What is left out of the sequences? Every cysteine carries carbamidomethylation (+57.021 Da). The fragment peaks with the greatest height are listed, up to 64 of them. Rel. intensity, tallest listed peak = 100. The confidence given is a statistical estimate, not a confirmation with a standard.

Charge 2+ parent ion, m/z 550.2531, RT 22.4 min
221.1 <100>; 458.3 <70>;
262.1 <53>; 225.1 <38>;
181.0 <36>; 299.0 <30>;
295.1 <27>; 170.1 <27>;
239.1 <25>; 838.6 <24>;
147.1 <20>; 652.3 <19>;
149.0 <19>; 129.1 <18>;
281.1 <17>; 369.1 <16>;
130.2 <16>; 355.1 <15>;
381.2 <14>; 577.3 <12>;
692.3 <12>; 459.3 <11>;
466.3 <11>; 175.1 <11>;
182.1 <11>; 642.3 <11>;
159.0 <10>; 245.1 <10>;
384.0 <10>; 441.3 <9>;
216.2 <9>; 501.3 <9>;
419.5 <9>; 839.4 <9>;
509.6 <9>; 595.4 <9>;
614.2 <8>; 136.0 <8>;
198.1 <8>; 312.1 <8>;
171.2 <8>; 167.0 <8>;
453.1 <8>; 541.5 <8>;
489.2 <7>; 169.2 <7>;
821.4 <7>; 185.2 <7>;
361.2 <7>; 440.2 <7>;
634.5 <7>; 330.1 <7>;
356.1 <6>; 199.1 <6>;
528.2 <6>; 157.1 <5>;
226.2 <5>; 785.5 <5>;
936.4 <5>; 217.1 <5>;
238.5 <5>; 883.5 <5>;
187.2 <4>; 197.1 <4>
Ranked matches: {"NM(+15.99)WGHPVDK": 0.99}
Mods: oxidation on M2
Theoretical neutral mass: 1098.4917 Da
Share of listed intensity explained: 32%
Protein's organism: Mycolicibacterium smegmatis
Neutral mass: 1098.492 Da
Identified fragments: 129.1 (y1-H2O), 147.1 (y1), 159.0 (imm W), 245.1 (b2-NH3 or y2-NH3), 262.1 (y2 or b2), 361.2 (y3), 458.3 (y4), 459.3 (y4 M+1), 541.5 (p-H2O++), 595.4 (y5), 614.2 (a5), 634.5 (y6-H2O), 642.3 (b5), 652.3 (y6), 838.6 (y7), 839.4 (y7 M+1), 936.4 (b8-NH3)

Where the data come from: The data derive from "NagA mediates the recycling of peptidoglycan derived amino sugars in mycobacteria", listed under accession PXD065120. Source species: Mycolicibacterium smegmatis. Recorded for this sample: material: whole cells; medium: Middlebrook 7H9; time: mid-exponential phase (OD600 0.8); genotype: wild type. Proteins were cut into peptides with trypsin. Spectrometer: Orbitrap Fusion. Expect fragment mass errors of up to 0.5 m/z.